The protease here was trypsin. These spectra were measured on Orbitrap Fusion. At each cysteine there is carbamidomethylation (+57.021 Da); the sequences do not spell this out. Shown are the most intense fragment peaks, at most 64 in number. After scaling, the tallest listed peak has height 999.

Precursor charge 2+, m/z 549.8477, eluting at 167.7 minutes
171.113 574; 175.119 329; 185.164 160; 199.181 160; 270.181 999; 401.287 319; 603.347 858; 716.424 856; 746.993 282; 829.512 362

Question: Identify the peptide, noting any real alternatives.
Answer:
1. GIVLISDIIR: 99%

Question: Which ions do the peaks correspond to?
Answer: y1 at 175.119; y3 at 401.287; y5 at 603.347; y6 at 716.424; y7 at 829.512; b2 at 171.113; b3 at 270.181

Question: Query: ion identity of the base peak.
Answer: Ion: b3. m/z: 270.181. Corresponds to the first 3 residues (GIV), charge 1+.

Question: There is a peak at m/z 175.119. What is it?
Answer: m/z 175.119 is labelled y1, which refers to the last residue (R), charge 1+.

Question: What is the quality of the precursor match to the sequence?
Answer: Calculated m/z 549.8477 implies an error of 0.0 ppm.